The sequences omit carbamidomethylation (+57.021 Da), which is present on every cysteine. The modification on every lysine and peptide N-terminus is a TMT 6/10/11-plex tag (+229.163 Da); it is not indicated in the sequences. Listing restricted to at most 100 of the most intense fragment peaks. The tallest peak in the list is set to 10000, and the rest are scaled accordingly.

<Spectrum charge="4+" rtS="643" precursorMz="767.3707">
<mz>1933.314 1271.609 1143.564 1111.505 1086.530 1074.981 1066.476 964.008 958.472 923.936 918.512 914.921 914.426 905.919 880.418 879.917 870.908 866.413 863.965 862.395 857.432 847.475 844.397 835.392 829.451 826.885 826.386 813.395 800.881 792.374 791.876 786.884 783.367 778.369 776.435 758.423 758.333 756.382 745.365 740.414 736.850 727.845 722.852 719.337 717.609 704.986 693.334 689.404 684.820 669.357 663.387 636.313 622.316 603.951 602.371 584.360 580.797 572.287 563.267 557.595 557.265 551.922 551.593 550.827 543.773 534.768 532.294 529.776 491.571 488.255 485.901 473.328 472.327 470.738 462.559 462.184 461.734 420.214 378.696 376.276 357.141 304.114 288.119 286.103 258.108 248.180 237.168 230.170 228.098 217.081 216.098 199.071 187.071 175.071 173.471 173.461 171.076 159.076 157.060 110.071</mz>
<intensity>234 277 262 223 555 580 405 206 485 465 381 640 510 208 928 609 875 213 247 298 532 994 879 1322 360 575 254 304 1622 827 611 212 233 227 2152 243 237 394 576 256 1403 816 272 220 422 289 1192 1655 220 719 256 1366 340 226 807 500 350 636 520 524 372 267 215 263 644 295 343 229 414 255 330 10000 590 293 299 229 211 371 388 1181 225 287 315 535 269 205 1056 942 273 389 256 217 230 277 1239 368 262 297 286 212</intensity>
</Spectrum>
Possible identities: {"SQSHSTTQGQNSQSASSTDAASSEPK": 0.99}
Modifications: only the fixed ones
Chemical formula: C116[13C]8H202N36[15N]2O52
Calculated monoisotopic mass: 3065.4539 Da
Mass error: -0.1 ppm
From protein: Uncharacterized protein (CTHT_0069540, G0SHC5)
Protein positions: 169-194
Marked peaks: 376.276 = y1 | 473.328 = y2 | 237.168 = y2^2 | 602.371 = y3 | 689.404 = y4 | 776.435 = y5 | 847.475 = y6 | 918.512 = y7 | 532.294 = b3 | 669.357 = b4 | 756.382 = b5 | 378.696 = b5^2 | 857.432 = b6 | 958.472 = b7 | 1086.530 = b8 | 543.773 = b8^2 | 1143.564 = b9 | 572.287 = b9^2 | 1271.609 = b10 | 636.313 = b10^2 | 693.334 = b11^2 | 736.850 = b12^2 | 800.881 = b13^2 | 844.397 = b14^2 | 879.917 = b15^2 | 1074.981 = b19^2 | 584.360 = y3-H2O | 758.423 = y5-H2O | 420.214 = b6-H2O^2 | 470.738 = b7-H2O^2 | 534.768 = b8-H2O^2 | 684.820 = b11-NH3^2 | 727.845 = b12-H2O^2 | 791.876 = b13-H2O^2 | 792.374 = b13-NH3^2 | 835.392 = b14-H2O^2 | 870.908 = b15-H2O^2 | 914.426 = b16-H2O^2 | 914.921 = b16-NH3^2 | 1066.476 = b19-NH3^2 | 157.060 = int(SS-H2O) | 159.076 = int(SA) | 175.071 = int(SS) | 187.071 = int(DA) | 199.071 = int(TD-H2O) | 216.098 = int(QS) | 217.081 = int(TD) | 258.108 = int(DAA) | 286.103 = int(STD-H2O) | 288.119 = int(TDA) | 304.114 = int(STD) | 110.071 = immonium H | 230.170 = intact tag | 880.418 = b15^2 M+1

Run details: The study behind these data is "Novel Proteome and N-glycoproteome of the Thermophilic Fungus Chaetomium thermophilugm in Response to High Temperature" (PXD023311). Source species: Thermochaetoides thermophila. The sample: strain: CGMCC 3.17990; material: mycelium; medium: CCM medium; time: 3 days growth; temperature: 30, 50 and 55 °C mixed in one TMT set; fraction: 4. Protease: trypsin. Acquisition details: instrument Q Exactive Plus, fragmentation HCD.